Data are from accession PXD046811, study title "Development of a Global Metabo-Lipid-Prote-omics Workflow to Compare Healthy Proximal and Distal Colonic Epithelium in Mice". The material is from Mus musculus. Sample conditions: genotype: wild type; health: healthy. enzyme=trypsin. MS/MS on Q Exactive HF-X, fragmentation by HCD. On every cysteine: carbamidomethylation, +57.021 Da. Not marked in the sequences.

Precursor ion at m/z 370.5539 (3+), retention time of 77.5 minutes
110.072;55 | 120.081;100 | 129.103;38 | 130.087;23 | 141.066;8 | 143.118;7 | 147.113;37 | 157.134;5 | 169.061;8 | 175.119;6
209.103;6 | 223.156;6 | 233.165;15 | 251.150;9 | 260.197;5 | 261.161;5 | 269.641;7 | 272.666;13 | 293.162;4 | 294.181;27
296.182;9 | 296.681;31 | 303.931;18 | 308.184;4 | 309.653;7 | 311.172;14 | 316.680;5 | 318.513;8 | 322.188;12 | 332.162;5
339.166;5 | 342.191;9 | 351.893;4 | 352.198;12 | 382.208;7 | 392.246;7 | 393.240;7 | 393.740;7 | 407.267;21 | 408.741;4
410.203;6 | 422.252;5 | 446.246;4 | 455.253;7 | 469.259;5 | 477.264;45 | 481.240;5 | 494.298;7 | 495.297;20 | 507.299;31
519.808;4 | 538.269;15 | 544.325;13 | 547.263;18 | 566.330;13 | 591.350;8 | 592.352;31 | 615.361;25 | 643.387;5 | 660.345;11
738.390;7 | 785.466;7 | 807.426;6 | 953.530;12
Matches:
  ALT(-18.01)GGIAHLFK (0.85)
  something else (0.15)
Modifications: dehydration on T3
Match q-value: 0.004
From protein: Dihydrolipoyl dehydrogenase, mitochondrial (Dld, O08749)
Protein positions: 133-143
Measured neutral mass: 1108.640 Da
Ions assigned:
- 120.08: immonium F
- 110.07: immonium H
- 129.10: y1-H2O
- 147.11: y1
- 294.18: y2
- 615.36: y5
- 130.09: y1-NH3
- 407.27: y3
- 495.30: b6
- 233.17: int LF-CO
- 311.17: int LT(-18.01)GG
- 566.33: b7
- 272.67: y4²⁺
- 544.33: y4
- 352.20: b8²⁺
- 322.19: int IAH
- 251.15: int HL
- 141.07: int T(-18.01)G
- 393.74: y7²⁺ M+1
- 393.24: y7²⁺
- 785.47: y7
- 382.21: b5
- 209.10: int AH
- 223.16: int HL-CO
- 157.13: a2
- 261.16: int LF
- 469.26: int AHLF
- 308.18: y5²⁺
- 408.74: b9²⁺
- 519.81: y10²⁺